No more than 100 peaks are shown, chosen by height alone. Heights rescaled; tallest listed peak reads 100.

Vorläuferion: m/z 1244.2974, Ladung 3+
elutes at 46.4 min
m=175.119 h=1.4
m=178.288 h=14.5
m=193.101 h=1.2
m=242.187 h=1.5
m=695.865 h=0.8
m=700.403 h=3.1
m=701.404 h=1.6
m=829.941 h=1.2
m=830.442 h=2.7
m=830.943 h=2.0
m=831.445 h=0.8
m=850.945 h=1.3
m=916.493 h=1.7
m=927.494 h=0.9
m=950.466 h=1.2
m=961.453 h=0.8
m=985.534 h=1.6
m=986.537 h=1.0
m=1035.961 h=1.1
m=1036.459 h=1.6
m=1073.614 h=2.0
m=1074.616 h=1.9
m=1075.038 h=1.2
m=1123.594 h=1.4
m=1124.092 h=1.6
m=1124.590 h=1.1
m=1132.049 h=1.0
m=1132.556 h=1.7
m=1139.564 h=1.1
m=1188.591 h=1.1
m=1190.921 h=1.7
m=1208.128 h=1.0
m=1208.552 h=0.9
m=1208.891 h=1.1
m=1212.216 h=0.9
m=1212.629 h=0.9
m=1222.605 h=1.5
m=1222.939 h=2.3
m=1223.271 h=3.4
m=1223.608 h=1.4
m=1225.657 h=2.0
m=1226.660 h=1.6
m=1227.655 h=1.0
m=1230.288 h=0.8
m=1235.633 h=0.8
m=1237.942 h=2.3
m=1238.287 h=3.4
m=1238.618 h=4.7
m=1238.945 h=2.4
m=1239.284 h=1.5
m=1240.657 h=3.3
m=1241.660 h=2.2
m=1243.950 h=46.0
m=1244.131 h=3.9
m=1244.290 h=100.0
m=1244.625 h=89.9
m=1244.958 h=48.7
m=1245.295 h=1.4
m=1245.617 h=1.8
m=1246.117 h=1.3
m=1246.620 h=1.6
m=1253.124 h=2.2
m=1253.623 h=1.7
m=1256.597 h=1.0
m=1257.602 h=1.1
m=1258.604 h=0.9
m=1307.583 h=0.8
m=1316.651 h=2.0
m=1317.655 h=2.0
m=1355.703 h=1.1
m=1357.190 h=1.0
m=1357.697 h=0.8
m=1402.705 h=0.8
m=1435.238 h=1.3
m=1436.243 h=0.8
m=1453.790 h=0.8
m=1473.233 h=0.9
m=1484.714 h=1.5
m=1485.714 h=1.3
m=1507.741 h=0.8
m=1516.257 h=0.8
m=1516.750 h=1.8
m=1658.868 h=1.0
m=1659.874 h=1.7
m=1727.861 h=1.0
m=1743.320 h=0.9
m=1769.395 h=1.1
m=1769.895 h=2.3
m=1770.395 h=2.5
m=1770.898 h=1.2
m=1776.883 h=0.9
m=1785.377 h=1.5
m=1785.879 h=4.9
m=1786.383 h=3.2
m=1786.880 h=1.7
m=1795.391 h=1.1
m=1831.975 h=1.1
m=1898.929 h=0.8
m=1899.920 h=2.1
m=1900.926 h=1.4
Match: not identified
Measured neutral mass: 3729.870 Da

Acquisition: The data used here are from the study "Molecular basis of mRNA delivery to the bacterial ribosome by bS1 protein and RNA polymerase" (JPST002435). Sampled organism(s): Escherichia coli. Peptides were generated by digestion with trypsin. MS/MS on Orbitrap Fusion Lumos, fragmentation by HCD.